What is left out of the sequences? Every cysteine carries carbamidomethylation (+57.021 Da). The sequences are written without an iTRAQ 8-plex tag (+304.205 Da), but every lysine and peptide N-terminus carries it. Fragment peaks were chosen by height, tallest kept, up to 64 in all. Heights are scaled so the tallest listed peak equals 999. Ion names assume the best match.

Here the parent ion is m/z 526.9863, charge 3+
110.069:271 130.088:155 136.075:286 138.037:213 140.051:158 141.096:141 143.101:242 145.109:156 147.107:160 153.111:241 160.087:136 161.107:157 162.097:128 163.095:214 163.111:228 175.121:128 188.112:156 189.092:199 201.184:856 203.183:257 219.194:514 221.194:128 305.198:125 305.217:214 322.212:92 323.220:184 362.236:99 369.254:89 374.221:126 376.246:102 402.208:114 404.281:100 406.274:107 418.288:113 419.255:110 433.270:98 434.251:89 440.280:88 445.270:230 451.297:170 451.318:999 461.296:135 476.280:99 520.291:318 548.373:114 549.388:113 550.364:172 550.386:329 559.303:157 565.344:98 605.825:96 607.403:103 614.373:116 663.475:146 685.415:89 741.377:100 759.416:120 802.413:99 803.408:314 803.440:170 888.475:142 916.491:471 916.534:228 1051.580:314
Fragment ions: y1 +K = 451.318, y2 +V = 550.386, y3 +I = 663.475, b1 +G = 362.236, b3 +TG = 520.291, b6 +PEG = 803.408, b7 +L = 916.491, b2-H2O = 445.270, cleaved tag = 305.217
Ranking:
  GTGPEGLIVK	near certain, 99%
Modifications: only the fixed ones; Molecular formula: C57[13C]14H123N17[15N]2O20; Calculated mass: 1577.9602 Da; Bond coverage: 6 of 9; Observed mass: 1577.937 Da; Residues the ladder does not order: T2-G3, P4-G6

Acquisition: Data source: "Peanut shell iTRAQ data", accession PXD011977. Derived from Arachis hypogaea. Conditions of this sample: run type: fraction series; material: shell; extract: high-pH reversed-phase peptide fraction; itraq channels: mixed treatment conditions. Proteolysis was carried out with trypsin. The instrument was TripleTOF 5600.